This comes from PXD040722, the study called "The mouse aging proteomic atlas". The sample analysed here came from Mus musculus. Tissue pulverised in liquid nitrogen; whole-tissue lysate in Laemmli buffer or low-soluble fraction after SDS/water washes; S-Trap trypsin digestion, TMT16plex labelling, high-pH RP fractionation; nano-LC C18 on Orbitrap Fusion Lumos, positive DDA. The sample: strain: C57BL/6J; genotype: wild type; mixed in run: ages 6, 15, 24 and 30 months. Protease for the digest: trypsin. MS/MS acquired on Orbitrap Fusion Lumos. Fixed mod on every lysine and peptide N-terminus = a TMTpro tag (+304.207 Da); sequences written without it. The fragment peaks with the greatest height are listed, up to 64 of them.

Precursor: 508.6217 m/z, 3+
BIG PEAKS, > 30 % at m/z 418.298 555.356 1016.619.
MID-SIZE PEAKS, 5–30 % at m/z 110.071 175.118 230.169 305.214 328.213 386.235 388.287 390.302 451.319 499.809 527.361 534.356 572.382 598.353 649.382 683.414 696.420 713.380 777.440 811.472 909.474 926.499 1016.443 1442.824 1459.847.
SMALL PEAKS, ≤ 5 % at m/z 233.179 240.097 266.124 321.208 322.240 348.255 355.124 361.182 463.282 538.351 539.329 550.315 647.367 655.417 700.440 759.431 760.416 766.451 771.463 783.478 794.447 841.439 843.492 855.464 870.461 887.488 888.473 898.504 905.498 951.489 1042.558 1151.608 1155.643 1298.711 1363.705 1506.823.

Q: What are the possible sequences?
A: {"LHQQDM[Oxidation]K": "99%"}

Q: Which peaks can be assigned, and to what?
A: 110.071 immonium H, 266.124 int HQ, 305.214 intact tag, 390.302 a1, 418.298 b1, 451.319 y1, 527.361 a2, 534.356 y2-64, 555.356 b2, 598.353 y2, 649.382 y3-64, 655.417 a3, 683.414 b3, 713.380 y3, 777.440 y4-64, 783.478 a4, 794.447 b4-17, 811.472 b4, 841.439 y4, 898.504 a5, 905.498 y5-64, 909.474 b5-17, 926.499 b5, 951.489 y5-18, 1042.558 y6-64

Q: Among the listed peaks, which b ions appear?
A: b1, b2, b3, b4 and b5.

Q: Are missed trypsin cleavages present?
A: It has none.

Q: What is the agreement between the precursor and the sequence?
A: m/z calculated: 508.6214. Resulting error: +0.6 ppm.